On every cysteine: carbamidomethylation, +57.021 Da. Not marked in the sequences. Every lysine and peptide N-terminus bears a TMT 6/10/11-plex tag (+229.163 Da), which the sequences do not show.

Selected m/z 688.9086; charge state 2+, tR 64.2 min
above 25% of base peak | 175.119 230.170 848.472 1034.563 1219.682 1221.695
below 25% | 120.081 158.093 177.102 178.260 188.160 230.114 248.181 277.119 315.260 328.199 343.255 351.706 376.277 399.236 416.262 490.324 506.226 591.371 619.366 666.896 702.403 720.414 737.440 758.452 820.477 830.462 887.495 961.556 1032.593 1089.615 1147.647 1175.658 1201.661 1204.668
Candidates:
#1 IFETQIAGLR	almost certain
Theoretical neutral mass: 1375.8026 Da | Precursor error: +0.0 ppm | Cleavages seen: 9 of 9 | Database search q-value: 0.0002 | Precursor neutral mass: 1375.803 Da
Ions assigned:
- immonium F, 120.081
- y1-NH3, 158.093
- y1, 175.119
- int(TQ), 230.114
- cleaved tag, 230.170
- int(FE), 277.119
- a1, 315.260
- y3-NH3, 328.199
- b1, 343.255
- y4-NH3, 399.236
- y4, 416.262
- b2, 490.324
- int(FETQ), 506.226
- a3, 591.371
- b3, 619.366
- b4-H2O, 702.403
- b4, 720.414
- y7, 758.452
- a5, 820.477
- b5-H2O, 830.462
- b5, 848.472
- y8, 887.495
- b6, 961.556
- b7, 1032.593
- y9, 1034.563
- b8, 1089.615

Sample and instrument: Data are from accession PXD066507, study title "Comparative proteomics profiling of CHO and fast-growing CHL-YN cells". Sample source (organism): Cricetulus griseus. Cleavage enzyme: trypsin. Precursors were fragmented using HCD; instrument: Orbitrap Fusion Lumos.